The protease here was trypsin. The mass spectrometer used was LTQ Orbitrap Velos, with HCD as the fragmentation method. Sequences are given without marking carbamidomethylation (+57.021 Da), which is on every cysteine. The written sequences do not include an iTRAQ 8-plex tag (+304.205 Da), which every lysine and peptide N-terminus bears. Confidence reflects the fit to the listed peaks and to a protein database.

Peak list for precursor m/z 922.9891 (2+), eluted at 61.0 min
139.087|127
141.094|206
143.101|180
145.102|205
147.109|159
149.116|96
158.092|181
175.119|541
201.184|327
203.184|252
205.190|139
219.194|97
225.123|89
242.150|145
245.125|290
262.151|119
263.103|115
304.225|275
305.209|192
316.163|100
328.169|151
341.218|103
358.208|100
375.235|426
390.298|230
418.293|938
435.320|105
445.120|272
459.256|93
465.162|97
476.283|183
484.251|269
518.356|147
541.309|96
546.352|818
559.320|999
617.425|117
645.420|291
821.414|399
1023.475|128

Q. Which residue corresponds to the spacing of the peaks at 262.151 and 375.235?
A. The gap comes to 113.084. The residue that fits is leucine or isoleucine (L/I), residue mass 113.084.

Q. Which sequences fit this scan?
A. LQVISDFDM(+15.99)TLSR (99%)

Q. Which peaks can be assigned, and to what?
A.
* 158.092 = y1-17
* 175.119 = y1
* 245.125 = y2-17
* 262.151 = y2
* 263.103 = int(DF)
* 305.209 = tag ion
* 341.218 = int(QVI)
* 358.208 = y3-17
* 375.235 = y3
* 390.298 = a1
* 418.293 = b1
* 459.256 = y4-17
* 465.162 = int(SDFD)
* 476.283 = y4
* 518.356 = a2
* 546.352 = b2
* 559.320 = y5-64
* 617.425 = a3
* 645.420 = b3
* 821.414 = y7-64
* 1023.475 = y9-64